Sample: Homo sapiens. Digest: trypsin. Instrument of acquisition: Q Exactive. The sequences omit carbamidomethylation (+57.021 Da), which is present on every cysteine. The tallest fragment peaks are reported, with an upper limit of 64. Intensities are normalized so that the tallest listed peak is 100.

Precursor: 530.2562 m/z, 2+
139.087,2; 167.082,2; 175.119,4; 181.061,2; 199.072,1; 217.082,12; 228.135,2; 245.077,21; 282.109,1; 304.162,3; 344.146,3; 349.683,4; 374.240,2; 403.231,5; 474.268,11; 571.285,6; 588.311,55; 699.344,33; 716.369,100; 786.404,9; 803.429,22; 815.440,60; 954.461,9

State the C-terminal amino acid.
Arginine [R].

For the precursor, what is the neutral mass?
The neutral mass is 1058.498 Da, from (m/z − 1.00728) × 2.

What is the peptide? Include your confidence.
DEVQNAVQ[Deamidated]R
Est. probability: 99%

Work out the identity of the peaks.
175.119 -> y1; 217.082 -> a2; 228.135 -> internal-VQ; 245.077 -> b2; 304.162 -> y2; 344.146 -> b3; 403.231 -> y3; 474.268 -> y4; 571.285 -> y5-NH3; 588.311 -> y5; 699.344 -> y6-NH3; 716.369 -> y6; 815.440 -> y7

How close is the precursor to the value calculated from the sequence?
Calculation gives m/z 530.2569, hence an error of -1.3 ppm.

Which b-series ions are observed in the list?
b2 and b3.